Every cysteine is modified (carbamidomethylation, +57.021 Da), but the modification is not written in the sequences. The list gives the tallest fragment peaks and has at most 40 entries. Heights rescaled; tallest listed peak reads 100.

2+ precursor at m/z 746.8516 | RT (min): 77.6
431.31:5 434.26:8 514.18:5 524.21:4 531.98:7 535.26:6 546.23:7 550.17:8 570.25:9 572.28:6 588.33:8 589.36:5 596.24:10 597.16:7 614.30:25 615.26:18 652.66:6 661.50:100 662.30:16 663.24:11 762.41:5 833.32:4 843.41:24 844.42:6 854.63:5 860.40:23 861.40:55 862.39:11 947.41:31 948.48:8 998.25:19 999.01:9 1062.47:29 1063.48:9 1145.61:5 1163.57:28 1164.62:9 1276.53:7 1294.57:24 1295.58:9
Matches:
- VVMTDSDLPTGSDR	secure, 99%
Modified residues: none
Chemical formula: C60H101N17O25S
Theoretical neutral mass: 1491.6875 Da
Precursor mass error: +0.8 ppm
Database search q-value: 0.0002
Protein match: 3-deoxy-manno-octulosonate cytidylyltransferase (kdsB, Q6MPP1)
Location: 66-79
Organism: Bdellovibrio bacteriovorus
Neutral mass: 1491.689 Da
Residues the ladder does not order: D7-L8, G11-R14
Fragment ions: b4 (431.31); y4 (434.26); y10++ (531.98); y5 (535.26); b5 (546.23); y6-H2O (614.30); a8 (833.32); b8-H2O or y8-NH3 (843.41); y8 (860.40); b8 (861.40); b8 isotope (862.39); y9 (947.41); y9 isotope (948.48); y10 (1062.47); y10 isotope (1063.48); y11-H2O (1145.61); y11 (1163.57); y11 isotope (1164.62); y12-H2O (1276.53); y12 (1294.57); y12 isotope (1295.58)

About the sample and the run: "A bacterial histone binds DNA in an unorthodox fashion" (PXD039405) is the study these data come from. Recorded for this sample: organism: Bdellovibrio bacteriovorus; material: cells; extract: sucrose gradient top fraction (soluble cytosolic proteins); method: LTQ Orbitrap Velos, CID, 120 min stepped gradient. Digestion protease: trypsin. Fragmented by CID. Fragments were measured at unit resolution, so match them within 0.5 m/z.